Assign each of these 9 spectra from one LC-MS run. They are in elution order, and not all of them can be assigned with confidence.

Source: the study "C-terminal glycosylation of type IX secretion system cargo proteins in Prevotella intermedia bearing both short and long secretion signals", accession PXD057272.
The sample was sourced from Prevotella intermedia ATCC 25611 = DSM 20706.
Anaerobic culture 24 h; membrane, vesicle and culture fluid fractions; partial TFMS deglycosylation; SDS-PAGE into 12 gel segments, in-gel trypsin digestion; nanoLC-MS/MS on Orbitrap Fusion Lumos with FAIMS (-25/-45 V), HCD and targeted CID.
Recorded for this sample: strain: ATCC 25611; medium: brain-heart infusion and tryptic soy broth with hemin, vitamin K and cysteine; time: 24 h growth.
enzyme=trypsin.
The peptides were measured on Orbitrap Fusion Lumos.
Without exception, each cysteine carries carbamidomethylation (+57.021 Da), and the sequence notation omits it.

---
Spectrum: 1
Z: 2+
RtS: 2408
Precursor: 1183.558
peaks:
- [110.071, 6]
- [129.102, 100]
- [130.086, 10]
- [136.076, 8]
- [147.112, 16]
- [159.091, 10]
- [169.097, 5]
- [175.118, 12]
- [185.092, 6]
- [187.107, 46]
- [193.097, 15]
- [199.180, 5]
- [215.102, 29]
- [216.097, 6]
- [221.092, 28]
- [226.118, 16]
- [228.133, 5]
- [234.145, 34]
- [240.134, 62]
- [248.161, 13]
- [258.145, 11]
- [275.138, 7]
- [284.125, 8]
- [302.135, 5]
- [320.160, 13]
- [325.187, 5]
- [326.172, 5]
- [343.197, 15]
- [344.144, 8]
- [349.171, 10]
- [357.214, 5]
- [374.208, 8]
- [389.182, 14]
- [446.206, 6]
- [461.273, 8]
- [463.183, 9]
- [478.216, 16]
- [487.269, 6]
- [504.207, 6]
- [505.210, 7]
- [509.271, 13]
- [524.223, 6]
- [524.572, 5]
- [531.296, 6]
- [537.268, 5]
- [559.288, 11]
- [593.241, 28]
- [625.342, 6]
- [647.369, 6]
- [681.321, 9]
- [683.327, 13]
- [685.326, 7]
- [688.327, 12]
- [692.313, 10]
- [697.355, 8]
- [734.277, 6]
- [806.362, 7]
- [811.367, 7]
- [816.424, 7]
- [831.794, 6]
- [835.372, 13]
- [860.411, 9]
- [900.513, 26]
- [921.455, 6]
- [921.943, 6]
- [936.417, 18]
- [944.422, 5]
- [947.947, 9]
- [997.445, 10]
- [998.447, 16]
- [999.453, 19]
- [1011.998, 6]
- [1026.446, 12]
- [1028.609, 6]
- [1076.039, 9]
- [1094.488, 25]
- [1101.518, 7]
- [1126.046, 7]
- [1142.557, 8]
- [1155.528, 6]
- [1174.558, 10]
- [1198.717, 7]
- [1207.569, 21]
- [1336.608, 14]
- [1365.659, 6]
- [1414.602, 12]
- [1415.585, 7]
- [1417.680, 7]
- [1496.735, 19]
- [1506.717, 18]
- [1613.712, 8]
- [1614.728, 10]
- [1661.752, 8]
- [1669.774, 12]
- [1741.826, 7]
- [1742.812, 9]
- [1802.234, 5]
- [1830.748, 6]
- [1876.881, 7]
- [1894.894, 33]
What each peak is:
129.102 → y1-H2O
187.107 → a2
234.145 → y2
1894.894 → y17
215.102 → b2
593.241 → y5
1094.488 → y10
1207.569 → y11
1506.717 → y14
936.417 → y8
147.112 → y1
478.216 → y4
389.182 → int. PQY
1336.608 → y12
835.372 → y7
1669.774 → y15
688.327 → int. PQYGLE
559.288 → int. PQYGL
692.313 → y6
130.086 → y1-NH3
349.171 → y3
1174.558 → parent-H2O^2+
860.411 → b7
947.947 → y17^2+
697.355 → b6
136.076 → imm. Y
344.144 → b3
1876.881 → y17-H2O
1101.518 → b20-H2O^2+
1126.046 → y20^2+
446.206 → int. PQYG
1011.998 → y18^2+
357.214 → int. VEK
Peptide call: DVEKPQYGLELGTTE[Methyl]VDEDSK [probable, 90%]
Calculated monoisotopic mass: 2365.1173 Da
Measured neutral mass: 2365.101 Da
Order taken from the database: P5-Q6, G8-L9, G12-T13

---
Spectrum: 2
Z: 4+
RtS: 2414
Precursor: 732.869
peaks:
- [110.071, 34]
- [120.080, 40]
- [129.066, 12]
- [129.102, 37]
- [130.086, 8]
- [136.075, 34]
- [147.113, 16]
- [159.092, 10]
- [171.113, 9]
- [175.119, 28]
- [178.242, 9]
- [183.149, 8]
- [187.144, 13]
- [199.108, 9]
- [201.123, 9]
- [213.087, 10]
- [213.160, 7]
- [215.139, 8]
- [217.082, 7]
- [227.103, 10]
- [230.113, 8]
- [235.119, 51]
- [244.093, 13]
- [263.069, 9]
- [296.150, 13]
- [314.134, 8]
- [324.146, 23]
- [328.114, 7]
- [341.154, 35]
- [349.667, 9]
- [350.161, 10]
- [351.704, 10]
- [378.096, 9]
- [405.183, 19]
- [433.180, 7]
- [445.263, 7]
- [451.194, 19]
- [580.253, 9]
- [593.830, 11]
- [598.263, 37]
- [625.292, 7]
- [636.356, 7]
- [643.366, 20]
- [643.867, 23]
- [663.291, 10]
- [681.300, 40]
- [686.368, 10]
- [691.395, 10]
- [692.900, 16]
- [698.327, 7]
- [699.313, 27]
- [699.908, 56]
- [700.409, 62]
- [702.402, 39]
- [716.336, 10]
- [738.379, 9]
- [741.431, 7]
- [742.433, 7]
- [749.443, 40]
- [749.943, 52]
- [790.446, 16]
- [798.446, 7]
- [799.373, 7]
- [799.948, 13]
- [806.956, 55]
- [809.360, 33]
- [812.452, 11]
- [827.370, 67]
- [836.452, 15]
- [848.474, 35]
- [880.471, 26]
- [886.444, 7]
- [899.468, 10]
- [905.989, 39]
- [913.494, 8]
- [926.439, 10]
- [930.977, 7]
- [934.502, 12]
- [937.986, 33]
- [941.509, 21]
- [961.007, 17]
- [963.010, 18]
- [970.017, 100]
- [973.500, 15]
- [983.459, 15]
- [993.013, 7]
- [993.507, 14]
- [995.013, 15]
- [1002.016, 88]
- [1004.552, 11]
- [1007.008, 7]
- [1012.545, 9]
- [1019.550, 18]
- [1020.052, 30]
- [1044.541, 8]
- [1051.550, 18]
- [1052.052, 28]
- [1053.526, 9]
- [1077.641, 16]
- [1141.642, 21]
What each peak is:
970.017 → y17-CH4SO^2+
1002.016 → y17^2+
827.370 → b7
700.409 → y11^2+ M+1
699.908 → y11^2+
806.956 → y13^2+
749.943 → y12^2+ M+1
235.119 → b2
681.300 → b6-H2O
120.080 → imm. F
749.443 → y12^2+
702.402 → y5
905.989 → y15-CH4SO^2+
598.263 → b5
848.474 → y14-CH4SO^2+
341.154 → b6-H2O^2+
110.071 → imm. H
937.986 → y15^2+
809.360 → b7-H2O
1020.052 → y18-CH4SO^2+ M+1
175.119 → y1
1052.052 → y18^2+ M+1
699.313 → b6
880.471 → y14^2+
643.867 → y10^2+ M+1
941.509 → y16-CH4SO^2+
643.366 → y10^2+
451.194 → b4
405.183 → b7-H2O^2+
1051.550 → y18^2+
1019.550 → y18-CH4SO^2+
973.500 → y16^2+
983.459 → b9
993.507 → y17-NH3^2+
244.093 → int. EN
129.066 → int. GA
593.830 → y9^2+
926.439 → b8
350.161 → b6^2+
691.395 → y11-NH3^2+
351.704 → y5^2+
580.253 → b5-H2O
378.096 → int. DM[Oxidation]D
263.069 → int. DM[Oxidation]
913.494 → y7-NH3
230.113 → int. TQ
314.134 → int. PSE
213.160 → int. VI
433.180 → b4-H2O
798.446 → y13-NH3^2+
799.373 → a7
445.263 → y3
217.082 → int. SE
993.013 → y17-H2O^2+
Peptide call: HPSEFTQVGADM[Oxidation]DVIVLE[Methyl]IDKENRR [likely, 70%]; or HPSEFTQVGADM[Oxidation]DVIVLEID[Methyl]KENRR [unlikely, 15%]; or anything else [unlikely, 15%]
Measured neutral mass: 2927.447 Da

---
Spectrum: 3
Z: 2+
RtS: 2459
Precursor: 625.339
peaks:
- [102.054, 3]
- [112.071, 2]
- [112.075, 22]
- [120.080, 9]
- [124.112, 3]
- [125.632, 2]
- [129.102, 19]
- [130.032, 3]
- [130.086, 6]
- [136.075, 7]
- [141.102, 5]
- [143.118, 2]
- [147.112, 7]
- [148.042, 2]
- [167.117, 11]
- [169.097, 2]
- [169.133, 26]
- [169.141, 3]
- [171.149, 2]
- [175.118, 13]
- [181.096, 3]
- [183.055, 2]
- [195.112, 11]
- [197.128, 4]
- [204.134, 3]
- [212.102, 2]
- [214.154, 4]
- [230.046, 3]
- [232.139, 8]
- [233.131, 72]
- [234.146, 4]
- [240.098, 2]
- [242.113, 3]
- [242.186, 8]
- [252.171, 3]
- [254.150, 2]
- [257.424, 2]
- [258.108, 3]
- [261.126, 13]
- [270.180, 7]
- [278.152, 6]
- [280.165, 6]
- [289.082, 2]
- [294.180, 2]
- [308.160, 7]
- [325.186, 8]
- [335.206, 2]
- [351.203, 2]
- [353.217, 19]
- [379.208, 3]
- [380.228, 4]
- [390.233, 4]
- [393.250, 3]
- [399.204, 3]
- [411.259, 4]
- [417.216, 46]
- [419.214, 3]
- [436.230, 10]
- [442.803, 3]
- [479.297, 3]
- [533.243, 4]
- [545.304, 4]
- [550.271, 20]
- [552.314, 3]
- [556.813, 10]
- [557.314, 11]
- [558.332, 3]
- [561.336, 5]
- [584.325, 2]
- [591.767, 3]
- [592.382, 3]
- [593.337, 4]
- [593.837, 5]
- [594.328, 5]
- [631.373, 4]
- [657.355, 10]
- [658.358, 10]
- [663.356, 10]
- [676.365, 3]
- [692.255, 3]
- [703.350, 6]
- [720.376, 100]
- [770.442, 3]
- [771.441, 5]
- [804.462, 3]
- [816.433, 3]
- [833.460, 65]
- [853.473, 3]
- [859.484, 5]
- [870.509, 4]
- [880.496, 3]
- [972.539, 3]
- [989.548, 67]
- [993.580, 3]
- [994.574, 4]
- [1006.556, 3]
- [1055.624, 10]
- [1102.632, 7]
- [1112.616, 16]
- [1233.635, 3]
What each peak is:
720.376 → y7
233.131 → a2
989.548 → y9
833.460 → y8
417.216 → b3
550.271 → y5
353.217 → b3-CH4SO
175.118 → y1
261.126 → b2
436.230 → y4
663.356 → y6
120.080 → imm. F
242.186 → int. IK[Formyl]-CO
232.139 → y2
1102.632 → y10
270.180 → int. IK[Formyl]
703.350 → y7-NH3
593.837 → parent-CH4SO^2+ M+1
533.243 → y5-NH3
197.128 → b2-CH4SO
593.337 → parent-CH4SO^2+
399.204 → b3-H2O
816.433 → y8-NH3
379.208 → y3
Peptide call: M[Oxidation]IK[Formyl]IGINGFGR [probable, 90%]
Calculated monoisotopic mass: 1248.6649 Da
Measured neutral mass: 1248.663 Da
Order taken from the database: none

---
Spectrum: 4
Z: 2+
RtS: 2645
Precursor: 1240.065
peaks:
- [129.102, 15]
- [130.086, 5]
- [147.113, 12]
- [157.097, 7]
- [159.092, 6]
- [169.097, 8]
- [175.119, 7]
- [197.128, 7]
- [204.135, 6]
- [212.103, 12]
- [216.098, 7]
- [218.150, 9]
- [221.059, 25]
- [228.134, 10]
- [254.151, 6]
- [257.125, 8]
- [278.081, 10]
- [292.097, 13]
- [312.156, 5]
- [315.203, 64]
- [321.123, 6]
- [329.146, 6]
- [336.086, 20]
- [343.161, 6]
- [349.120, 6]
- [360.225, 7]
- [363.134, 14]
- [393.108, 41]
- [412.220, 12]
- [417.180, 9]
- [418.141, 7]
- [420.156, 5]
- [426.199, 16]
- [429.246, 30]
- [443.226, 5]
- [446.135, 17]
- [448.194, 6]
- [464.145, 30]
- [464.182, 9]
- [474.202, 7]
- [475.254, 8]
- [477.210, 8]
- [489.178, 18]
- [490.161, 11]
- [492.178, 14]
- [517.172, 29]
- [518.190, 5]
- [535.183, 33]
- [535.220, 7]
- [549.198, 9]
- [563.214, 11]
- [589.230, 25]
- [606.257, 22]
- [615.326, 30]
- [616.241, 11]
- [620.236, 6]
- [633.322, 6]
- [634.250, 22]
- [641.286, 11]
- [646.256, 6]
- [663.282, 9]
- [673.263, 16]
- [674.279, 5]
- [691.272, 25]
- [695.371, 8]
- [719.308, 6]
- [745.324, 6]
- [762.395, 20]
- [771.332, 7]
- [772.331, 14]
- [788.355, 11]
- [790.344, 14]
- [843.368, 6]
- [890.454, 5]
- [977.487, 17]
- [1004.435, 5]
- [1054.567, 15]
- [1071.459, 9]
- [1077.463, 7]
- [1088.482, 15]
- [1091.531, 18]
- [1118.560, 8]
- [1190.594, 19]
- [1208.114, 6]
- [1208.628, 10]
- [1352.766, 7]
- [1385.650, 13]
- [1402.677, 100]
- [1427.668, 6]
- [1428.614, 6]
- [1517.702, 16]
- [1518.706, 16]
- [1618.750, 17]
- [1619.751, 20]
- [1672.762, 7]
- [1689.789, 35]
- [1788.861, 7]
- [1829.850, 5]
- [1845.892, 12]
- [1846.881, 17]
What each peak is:
1402.677 → y12
315.203 → y3
393.108 → int. GM[Dioxidation]GD
1689.789 → y15
535.183 → b6
615.326 → y5
429.246 → y4
517.172 → b6-H2O
221.059 → int. GM[Dioxidation]
691.272 → b8
634.250 → b7
606.257 → a7
1619.751 → y14 M+1
762.395 → y6
336.086 → int. M[Dioxidation]GD
1190.594 → y10
1091.531 → y9
977.487 → y8
1618.750 → y14
1846.881 → y17 M+1
1518.706 → y13 M+1
426.199 → int. PDVN
1517.702 → y13
673.263 → b8-H2O
129.102 → y1-H2O
363.134 → b4
772.331 → b9-H2O
790.344 → b9
292.097 → int. AGM[Dioxidation]
1385.650 → y12-NH3
212.103 → int. NP
147.113 → y1
412.220 → y4-NH3
1845.892 → y17
616.241 → b7-H2O
641.286 → int. PDVNSQ
228.134 → int. GVA
278.081 → int. GM[Dioxidation]G
663.282 → a8
218.150 → y2
169.097 → int. PA
477.210 → int. NSQF
1672.762 → y15-NH3
1788.861 → y16
1077.463 → b12
157.097 → int. VG
216.098 → int. SQ
349.120 → int. AGM[Dioxidation]G
159.092 → imm. W
843.368 → b10-H2O
329.146 → int. DVN
890.454 → y7
312.156 → int. PDV
420.156 → b5
130.086 → y1-NH3
Peptide call: AAGM[Dioxidation]GDVGVATDPDVNSQFWNPAK [probable, 85%]; or anything else [unlikely, 15%]
Calculated monoisotopic mass: 2478.1122 Da
Measured neutral mass: 2478.115 Da
Order taken from the database: A1-M4, P13-D14

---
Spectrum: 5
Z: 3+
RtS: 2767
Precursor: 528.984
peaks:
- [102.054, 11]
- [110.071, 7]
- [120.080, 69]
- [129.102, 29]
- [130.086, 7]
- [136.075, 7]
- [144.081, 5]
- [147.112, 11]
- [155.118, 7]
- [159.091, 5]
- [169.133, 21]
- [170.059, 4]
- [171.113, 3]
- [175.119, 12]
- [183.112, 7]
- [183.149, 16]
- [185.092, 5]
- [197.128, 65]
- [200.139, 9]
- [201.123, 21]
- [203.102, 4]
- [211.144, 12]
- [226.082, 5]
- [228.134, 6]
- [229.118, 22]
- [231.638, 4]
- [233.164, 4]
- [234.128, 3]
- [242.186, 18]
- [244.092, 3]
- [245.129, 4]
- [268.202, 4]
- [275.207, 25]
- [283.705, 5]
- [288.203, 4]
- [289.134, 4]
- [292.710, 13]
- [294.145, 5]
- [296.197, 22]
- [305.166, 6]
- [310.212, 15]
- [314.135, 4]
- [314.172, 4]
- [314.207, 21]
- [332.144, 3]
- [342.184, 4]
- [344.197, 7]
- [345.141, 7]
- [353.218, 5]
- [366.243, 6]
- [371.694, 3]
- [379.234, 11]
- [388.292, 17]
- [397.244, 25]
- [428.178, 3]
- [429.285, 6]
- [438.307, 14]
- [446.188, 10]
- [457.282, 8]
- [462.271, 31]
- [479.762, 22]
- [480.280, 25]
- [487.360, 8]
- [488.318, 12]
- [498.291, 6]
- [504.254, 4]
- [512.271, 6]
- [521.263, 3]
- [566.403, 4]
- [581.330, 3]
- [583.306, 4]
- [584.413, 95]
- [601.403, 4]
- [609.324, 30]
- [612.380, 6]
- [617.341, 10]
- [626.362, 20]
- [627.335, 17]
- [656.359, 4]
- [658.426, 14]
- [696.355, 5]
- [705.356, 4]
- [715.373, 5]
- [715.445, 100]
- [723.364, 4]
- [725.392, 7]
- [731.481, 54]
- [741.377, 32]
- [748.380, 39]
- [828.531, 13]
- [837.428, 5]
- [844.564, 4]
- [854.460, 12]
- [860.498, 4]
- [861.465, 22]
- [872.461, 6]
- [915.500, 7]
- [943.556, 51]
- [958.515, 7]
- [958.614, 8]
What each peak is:
584.413 → y5
120.080 → imm. F
197.128 → b2
731.481 → y6
741.377 → b7
609.324 → b6-H2O
129.102 → y1-H2O
480.280 → b5-H2O
397.244 → b4
275.207 → y2
296.197 → b3
169.133 → a2
201.123 → int. VT
242.186 → int. IK
388.292 → y3
627.335 → b6
310.212 → int. PVI
438.307 → int. PVIK
292.710 → y5^2+
854.460 → b8
379.234 → b4-H2O
102.054 → imm. E
147.112 → y1
446.188 → int. TTEN
200.139 → int. NI-CO
487.360 → y4
958.614 → y8
457.282 → int. IFPV
344.197 → int. FPV
183.112 → int. VT-H2O
345.141 → int. TEN
130.086 → y1-NH3
228.134 → int. NI
366.243 → y6^2+
498.291 → b5
226.082 → int. EN-H2O
185.092 → int. TT-H2O
837.428 → b8-NH3
245.129 → int. FP
723.364 → b7-H2O
268.202 → a3
203.102 → int. TT
844.564 → y7
314.135 → int. TTE-H2O
332.144 → int. TTE
244.092 → int. EN
Peptide call: [Delta:H(2)C(2)]-IGVTTENIFPVIKK [probable, 90%]
Calculated monoisotopic mass: 1583.9287 Da
Measured neutral mass: 1583.930 Da
Order taken from the database: I1-G2

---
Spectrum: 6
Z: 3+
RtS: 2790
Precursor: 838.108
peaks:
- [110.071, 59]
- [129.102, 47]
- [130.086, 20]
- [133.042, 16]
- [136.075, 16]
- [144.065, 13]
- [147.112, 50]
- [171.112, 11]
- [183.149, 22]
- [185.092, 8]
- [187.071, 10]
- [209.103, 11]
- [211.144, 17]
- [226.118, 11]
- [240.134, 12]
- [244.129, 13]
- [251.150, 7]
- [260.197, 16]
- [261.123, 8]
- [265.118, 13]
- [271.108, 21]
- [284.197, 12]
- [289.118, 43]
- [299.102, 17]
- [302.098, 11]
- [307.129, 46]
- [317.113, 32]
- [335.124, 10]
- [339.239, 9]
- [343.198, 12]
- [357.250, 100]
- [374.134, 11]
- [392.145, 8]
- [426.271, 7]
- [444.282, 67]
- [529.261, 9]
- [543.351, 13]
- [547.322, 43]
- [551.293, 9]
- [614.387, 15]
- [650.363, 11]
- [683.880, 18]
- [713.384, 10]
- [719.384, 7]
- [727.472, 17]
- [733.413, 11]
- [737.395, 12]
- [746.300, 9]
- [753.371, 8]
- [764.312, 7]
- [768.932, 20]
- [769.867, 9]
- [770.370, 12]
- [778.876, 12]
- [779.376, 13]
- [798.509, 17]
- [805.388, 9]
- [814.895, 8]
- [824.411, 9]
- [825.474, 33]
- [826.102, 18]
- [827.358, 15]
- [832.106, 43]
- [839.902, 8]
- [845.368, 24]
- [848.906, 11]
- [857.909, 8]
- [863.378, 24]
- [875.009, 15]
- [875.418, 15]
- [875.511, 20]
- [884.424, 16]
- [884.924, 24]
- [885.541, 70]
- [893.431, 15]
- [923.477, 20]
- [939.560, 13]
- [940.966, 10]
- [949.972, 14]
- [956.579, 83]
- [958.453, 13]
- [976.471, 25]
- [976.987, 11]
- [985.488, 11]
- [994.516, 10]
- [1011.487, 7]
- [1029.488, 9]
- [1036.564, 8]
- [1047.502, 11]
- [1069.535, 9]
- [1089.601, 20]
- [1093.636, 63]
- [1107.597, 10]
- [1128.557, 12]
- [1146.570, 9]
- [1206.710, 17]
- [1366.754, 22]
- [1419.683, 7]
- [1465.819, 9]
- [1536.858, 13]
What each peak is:
357.250 → y3
956.579 → y10
885.541 → y9
444.282 → y4
1093.636 → y11
110.071 → imm. H
147.112 → y1
129.102 → y1-H2O
307.129 → a2
832.106 → parent-H2O^3+
547.322 → y11^2+
825.474 → y16^2+
317.113 → b2-H2O
976.471 → b8
863.378 → b7
845.368 → b7-H2O
884.924 → b16-H2O^2+ M+1
183.149 → int. PL-CO
1366.754 → y13
875.511 → y17^2+ M+1
768.932 → y15^2+
130.086 → y1-NH3
1089.601 → y21^2+
683.880 → y13^2+
727.472 → y7
798.509 → y8
1206.710 → y12
211.144 → int. PL
884.424 → b16-H2O^2+
260.197 → y2
133.042 → imm. C(cam)
136.075 → imm. Y
614.387 → y6
875.009 → y17^2+
893.431 → b16^2+
949.972 → b17^2+
1536.858 → y15
543.351 → y5
958.453 → b8-H2O
244.129 → int. DK
779.376 → b13^2+ M+1
144.065 → a1
939.560 → y10-NH3
284.197 → int. VIA
343.198 → int. DKV
1128.557 → b10-H2O
770.370 → b13-H2O^2+ M+1
778.876 → b13^2+
985.488 → b18^2+
733.413 → y14^2+
209.103 → int. HA
1047.502 → b9
302.098 → int. GED
848.906 → b15-H2O^2+
374.134 → b3-H2O
171.112 → int. AV
335.124 → b2
187.071 → int. GE
940.966 → b17-H2O^2+
1146.570 → b10
339.239 → y3-H2O
769.867 → b13-H2O^2+
1029.488 → b9-H2O
1465.819 → y14
746.300 → b6-H2O
1069.535 → b20-H2O^2+
805.388 → b14-H2O^2+
857.909 → b15^2+
392.145 → b3
185.092 → int. SP
1419.683 → b12
426.271 → y4-H2O
764.312 → b6
251.150 → int. IH
Peptide call: [Acetyl]-EYGEDKVIAVCIHASALAVSPLK [unlikely, 35%]; or anything else [likely, 65%]
Measured neutral mass: 2511.302 Da

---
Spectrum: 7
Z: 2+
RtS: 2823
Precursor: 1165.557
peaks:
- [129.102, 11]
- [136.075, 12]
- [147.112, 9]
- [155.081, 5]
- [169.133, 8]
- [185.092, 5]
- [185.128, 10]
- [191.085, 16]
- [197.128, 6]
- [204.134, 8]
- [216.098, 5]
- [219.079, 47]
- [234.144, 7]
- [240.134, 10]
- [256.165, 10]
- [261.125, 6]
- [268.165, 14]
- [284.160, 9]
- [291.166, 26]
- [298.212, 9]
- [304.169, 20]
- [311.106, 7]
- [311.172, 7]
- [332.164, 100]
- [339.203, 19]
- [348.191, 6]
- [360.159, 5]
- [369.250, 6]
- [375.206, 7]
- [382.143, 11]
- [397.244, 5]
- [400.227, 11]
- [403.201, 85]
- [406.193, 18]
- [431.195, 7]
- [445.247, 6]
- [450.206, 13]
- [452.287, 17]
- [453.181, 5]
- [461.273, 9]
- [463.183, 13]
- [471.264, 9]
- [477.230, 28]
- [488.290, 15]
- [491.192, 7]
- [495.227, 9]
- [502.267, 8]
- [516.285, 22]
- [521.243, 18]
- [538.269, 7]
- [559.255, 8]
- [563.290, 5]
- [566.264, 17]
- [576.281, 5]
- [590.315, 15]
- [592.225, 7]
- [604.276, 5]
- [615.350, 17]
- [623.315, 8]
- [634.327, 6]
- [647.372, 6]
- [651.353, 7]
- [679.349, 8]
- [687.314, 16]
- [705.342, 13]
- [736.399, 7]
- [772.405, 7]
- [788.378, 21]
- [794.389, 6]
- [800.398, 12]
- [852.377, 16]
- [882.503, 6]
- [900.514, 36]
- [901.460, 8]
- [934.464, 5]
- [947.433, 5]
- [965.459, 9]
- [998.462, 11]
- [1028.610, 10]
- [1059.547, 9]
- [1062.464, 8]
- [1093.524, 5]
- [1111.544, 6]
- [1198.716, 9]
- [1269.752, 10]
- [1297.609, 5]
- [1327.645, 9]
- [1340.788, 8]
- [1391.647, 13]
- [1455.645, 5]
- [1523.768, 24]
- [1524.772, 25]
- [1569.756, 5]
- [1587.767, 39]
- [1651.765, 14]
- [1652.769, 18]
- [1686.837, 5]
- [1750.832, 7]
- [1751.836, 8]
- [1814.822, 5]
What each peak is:
332.164 → b3
403.201 → b4
219.079 → b2
477.230 → y5
291.166 → y3
516.285 → b5
304.169 → a3
339.203 → b4-CH4SO
1652.769 → y15 M+1
406.193 → y4
615.350 → b6-CH4SO
452.287 → b5-CH4SO
191.085 → a2
488.290 → a5
590.315 → y6
268.165 → b3-CH4SO
1651.765 → y15
705.342 → y7
136.075 → imm. Y
129.102 → y1-H2O
256.165 → int. ALA
284.160 → int. PVS
298.212 → int. LAL
147.112 → y1
461.273 → int. LALY
679.349 → b6
204.134 → y2
375.206 → a4
651.353 → a6
431.195 → int. MDIA
348.191 → int. ALY
445.247 → int. ALYP
369.250 → int. ALAL
1455.645 → y13
155.081 → b2-CH4SO
360.159 → int. IMD
1814.822 → y16
Peptide call: M[Oxidation]ALALYPVSM[Dioxidation]QQIMDIADSGK [possible, 55%]; or M[Oxidation]ALALYPVSMQQIM[Dioxidation]DIADSGK [unlikely, 30%]
Measured neutral mass: 2329.099 Da

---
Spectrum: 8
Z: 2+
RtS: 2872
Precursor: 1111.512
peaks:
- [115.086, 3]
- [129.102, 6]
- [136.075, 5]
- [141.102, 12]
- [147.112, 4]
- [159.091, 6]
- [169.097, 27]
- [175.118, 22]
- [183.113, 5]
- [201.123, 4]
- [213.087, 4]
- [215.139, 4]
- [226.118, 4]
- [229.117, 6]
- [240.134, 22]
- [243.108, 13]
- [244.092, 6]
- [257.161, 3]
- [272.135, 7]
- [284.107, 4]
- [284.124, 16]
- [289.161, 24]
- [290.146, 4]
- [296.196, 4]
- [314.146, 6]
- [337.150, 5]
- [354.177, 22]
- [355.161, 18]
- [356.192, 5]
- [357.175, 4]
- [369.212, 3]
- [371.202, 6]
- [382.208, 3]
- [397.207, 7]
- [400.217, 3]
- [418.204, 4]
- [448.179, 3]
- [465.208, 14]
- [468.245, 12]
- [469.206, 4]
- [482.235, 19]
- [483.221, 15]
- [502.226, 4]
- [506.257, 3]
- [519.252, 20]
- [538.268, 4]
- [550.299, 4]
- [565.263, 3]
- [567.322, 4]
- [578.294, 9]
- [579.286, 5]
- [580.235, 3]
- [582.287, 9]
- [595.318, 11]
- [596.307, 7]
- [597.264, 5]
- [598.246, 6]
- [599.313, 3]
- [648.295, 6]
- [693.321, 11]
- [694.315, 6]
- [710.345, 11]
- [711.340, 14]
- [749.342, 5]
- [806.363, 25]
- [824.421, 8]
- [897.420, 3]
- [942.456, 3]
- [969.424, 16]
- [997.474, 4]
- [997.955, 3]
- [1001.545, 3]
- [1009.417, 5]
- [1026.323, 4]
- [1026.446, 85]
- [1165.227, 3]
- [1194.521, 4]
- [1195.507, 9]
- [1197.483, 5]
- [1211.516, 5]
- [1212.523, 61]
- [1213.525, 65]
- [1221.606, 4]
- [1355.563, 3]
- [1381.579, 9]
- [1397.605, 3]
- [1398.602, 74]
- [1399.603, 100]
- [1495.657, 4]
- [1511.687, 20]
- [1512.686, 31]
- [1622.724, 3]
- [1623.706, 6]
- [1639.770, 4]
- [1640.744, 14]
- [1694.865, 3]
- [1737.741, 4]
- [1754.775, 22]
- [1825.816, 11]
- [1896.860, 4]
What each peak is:
1399.603 → y11 M+1
1026.446 → y9
1398.602 → y11
1213.525 → y10 M+1
1212.523 → y10
1512.686 → y12 M+1
169.097 → int. PA
806.363 → y7
289.161 → y2
240.134 → int. PAA
175.118 → y1
1754.775 → y14
354.177 → int. PAAN
519.252 → y4
1511.687 → y12
355.161 → int. DPAA
284.124 → int. DPA
969.424 → y8
483.221 → int. PAANQ[Deamidated]
1640.744 → y13
141.102 → int. PA-CO
468.245 → b5
693.321 → b7-H2O
1825.816 → y15
582.287 → b6
1195.507 → y10-NH3
1381.579 → y11-NH3
824.421 → b8
272.135 → y2-NH3
397.207 → b4
596.307 → int. PAANQ[Deamidated]I
159.091 → imm. W
648.295 → y5
229.117 → b2
598.246 → y10-NH3^2+
1623.706 → y13-NH3
244.092 → int. NQ[Deamidated]
749.342 → y6
1009.417 → y9-NH3
136.075 → imm. Y
357.175 → int. NQ[Deamidated]I
418.204 → y3
502.226 → y4-NH3
1896.860 → y16
1737.741 → y14-NH3
1194.521 → y10-H2O
213.087 → int. DP
201.123 → a2
1622.724 → y13-H2O
565.263 → b6-NH3
369.212 → a4
Peptide call: IDPAANQ[Deamidated]IWWGYGTETENR [probable, 95%]
Calculated monoisotopic mass: 2221.0076 Da
Measured neutral mass: 2221.009 Da
Order taken from the database: I1-D2

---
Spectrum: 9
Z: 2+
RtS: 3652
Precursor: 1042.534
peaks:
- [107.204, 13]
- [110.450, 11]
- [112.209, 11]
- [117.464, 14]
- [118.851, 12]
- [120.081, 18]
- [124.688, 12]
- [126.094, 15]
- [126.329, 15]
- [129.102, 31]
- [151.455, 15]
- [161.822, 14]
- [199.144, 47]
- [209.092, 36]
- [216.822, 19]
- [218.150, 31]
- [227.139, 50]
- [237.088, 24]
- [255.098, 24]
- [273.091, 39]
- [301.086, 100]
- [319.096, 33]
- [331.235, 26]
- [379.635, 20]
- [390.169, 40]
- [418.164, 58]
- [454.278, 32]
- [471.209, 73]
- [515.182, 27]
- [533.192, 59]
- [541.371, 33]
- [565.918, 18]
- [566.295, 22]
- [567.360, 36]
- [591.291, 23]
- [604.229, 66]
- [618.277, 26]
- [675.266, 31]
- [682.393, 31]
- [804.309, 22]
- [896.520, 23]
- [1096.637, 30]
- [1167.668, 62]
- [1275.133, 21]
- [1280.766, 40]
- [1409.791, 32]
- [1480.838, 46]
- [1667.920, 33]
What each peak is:
301.086 → b2-H2O
604.229 → b5
1167.668 → y11
533.192 → b4
418.164 → b3
1480.838 → y14
1280.766 → y12
390.169 → a3
567.360 → y5
319.096 → b2
1409.791 → y13
454.278 → y4
675.266 → b6
682.393 → y6
129.102 → y1-H2O
218.150 → y2
1096.637 → y10
515.182 → b4-H2O
255.098 → b2-CH4SO
896.520 → y8
804.309 → b7
Peptide call: [Acetyl]-M[Oxidation]EVDAAELASLLTDLHVAK [probable, 90%]
Calculated monoisotopic mass: 2083.0507 Da
Measured neutral mass: 2083.053 Da
Order taken from the database: M1-E2, S10-L11, L12-T13, H16-V17, A18-K19